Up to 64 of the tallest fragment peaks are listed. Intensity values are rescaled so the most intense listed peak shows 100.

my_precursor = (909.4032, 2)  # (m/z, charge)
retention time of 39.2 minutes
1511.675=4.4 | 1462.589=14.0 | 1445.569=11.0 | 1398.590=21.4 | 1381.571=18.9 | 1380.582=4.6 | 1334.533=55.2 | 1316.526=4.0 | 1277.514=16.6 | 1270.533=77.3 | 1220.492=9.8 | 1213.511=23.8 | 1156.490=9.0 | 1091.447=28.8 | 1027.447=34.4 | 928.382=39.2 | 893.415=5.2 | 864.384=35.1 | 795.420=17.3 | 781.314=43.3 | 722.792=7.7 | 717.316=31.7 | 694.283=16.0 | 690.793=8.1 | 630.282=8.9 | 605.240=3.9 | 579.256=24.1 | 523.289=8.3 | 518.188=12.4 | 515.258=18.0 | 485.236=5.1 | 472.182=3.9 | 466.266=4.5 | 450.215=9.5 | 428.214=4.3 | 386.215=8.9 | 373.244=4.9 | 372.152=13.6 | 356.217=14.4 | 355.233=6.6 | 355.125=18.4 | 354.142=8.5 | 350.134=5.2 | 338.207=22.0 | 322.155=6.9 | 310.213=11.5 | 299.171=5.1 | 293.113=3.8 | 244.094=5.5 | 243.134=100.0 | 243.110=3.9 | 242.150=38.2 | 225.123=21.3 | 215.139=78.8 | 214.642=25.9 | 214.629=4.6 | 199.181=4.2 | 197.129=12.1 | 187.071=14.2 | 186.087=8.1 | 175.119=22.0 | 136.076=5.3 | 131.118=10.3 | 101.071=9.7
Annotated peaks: 101.071 (imm Q) | 136.076 (imm Y) | 175.119 (y1) | 186.087 (internal-QG) | 187.071 (internal-GE) | 215.139 (a2) | 225.123 (b2-H2O) | 242.150 (internal-IQ) | 243.110 (internal-QGG) | 243.134 (b2) | 244.094 (internal-GGE) | 293.113 (internal-EY) | 299.171 (internal-IQG) | 322.155 (y2) | 338.207 (b3-H2O) | 350.134 (internal-GEY) | 355.233 (internal-LIQ) | 356.217 (b3) | 372.152 (internal-QGGE) | 386.215 (y3-CH4SO) | 450.215 (y3) | 466.266 (b4-H2O) | 515.258 (y4-CH4SO) | 523.289 (b5-H2O) | 579.256 (y4) | 630.282 (y5-CH4SO) | 694.283 (y5) | 717.316 (y6-CH4SO) | 722.792 (y12-H2O²⁺) | 781.314 (y6) | 864.384 (y7-CH4SO) | 928.382 (y7) | 1027.447 (y8-CH4SO) | 1091.447 (y8) | 1156.490 (y9-CH4SO) | 1213.511 (y10-CH4SO) | 1220.492 (y9) | 1270.533 (y11-CH4SO) | 1277.514 (y10) | 1316.526 (y11-H2O) | 1334.533 (y11) | 1398.590 (y12-CH4SO) | 1445.569 (y12-NH3) | 1462.589 (y12) | 1511.675 (y13-CH4SO)
Peptide matches:
1) ELIQGGEYFSDEQM[Oxidation]R (0.99)
Modifications: oxidation on M14 | Molecular formula: C77H116N20O29S | Monoisotopic mass: 1816.7938 Da

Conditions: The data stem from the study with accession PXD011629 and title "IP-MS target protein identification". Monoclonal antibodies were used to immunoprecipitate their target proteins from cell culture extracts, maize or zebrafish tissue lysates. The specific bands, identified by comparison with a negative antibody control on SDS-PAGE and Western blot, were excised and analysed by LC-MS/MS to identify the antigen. The peptides result from digestion with trypsin. Tandem mass spectra were obtained by HCD.